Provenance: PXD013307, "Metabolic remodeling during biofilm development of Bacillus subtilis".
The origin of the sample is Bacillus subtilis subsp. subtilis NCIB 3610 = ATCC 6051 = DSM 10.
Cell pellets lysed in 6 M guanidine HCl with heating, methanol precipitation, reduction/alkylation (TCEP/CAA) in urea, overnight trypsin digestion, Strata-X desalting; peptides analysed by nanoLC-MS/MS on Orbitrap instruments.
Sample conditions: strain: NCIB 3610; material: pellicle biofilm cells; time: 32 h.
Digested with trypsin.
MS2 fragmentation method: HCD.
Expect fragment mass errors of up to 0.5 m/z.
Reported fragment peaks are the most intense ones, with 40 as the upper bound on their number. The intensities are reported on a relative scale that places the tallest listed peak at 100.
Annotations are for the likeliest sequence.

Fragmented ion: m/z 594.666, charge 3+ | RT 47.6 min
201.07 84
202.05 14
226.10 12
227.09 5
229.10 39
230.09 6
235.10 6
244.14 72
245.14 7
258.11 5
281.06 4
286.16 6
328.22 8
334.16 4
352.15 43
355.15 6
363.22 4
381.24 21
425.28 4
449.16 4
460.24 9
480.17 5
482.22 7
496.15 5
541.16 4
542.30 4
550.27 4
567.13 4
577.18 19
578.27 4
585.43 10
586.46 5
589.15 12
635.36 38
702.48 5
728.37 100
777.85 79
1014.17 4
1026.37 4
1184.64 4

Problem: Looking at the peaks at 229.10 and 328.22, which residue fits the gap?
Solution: The difference is 99.12, which corresponds to valine (V), residue mass 99.07.

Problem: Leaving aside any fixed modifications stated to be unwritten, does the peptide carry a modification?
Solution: The answer is no.

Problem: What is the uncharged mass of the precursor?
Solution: 1780.976 Da [(m/z − 1.00728) × 3].

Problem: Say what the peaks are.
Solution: 244.14 = y2 +PK; 460.24 = y4 +SE; 702.48 = y6 +IE; 352.15 = y6^2+; 585.43 = y10^2+; 635.36 = y11^2+ +V; 728.37 = y12^2+ +W; 777.85 = y13^2+ +V; 229.10 = b2 +DI; 328.22 = b3 +V; 226.10 = y2-H2O; 355.15 = y3-H2O; 201.07 = a2

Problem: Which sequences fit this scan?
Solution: DIVWVRPITIESEPK - 99%

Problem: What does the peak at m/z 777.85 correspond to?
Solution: For m/z 777.85, the assignment is y13^2+: the last 13 residues (VWVRPITIESEPK), charge 2+.

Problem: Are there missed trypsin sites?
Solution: No site was missed.

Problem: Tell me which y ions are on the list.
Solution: y2, y4, y6, y10, y11, y12 and y13.